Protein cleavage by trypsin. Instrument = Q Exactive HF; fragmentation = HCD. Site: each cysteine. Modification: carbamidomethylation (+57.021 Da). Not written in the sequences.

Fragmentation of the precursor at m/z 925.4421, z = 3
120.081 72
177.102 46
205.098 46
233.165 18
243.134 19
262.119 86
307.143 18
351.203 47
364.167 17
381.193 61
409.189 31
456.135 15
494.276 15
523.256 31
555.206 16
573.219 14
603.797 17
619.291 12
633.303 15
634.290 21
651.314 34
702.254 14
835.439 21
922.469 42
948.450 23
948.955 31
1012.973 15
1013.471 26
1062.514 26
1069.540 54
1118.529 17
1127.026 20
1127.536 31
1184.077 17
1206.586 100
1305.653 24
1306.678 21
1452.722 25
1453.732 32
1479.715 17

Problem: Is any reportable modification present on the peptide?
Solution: Nope.

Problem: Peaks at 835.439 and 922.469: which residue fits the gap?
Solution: Delta = 87.030; match: serine (S) (residue mass 87.032).

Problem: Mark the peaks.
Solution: 351.203 y3 +GFK | 523.256 y5 +GD | 835.439 y8 +AIQ | 922.469 y9 +S | 1069.540 y10 +F | 1206.586 y11 +H | 603.797 y11++ | 1305.653 y12 +V | 1452.722 y13 +F | 948.450 y18++ | 1012.973 y19++ +E | 1127.026 y21++ +EV | 205.098 b2 +GF | 262.119 b3 +G | 409.189 b4 +F | 651.314 b6 +IE | 1062.514 b20++ | 634.290 y6-NH3 | 1118.529 y21-NH3++ | 633.303 b6-H2O | 177.102 a2 | 381.193 a4 | 243.134 int(IE) | 120.081 imm(F) | 948.955 y18++ isotope | 1013.471 y19++ isotope | 1127.536 y21++ isotope | 1453.732 y13 isotope

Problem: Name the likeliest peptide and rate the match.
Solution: GFGFIEVEGGDDVFVHFSAIQGDGFK 0.99

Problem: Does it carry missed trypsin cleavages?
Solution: No site was missed.

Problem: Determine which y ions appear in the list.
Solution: y3, y5, y8, y9, y10, y11, y12, y13, y18, y19 and y21.

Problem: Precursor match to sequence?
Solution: The calculated m/z is 925.4414, so the error is +0.7 ppm.

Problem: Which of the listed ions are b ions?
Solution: b2, b3, b4, b6 and b20.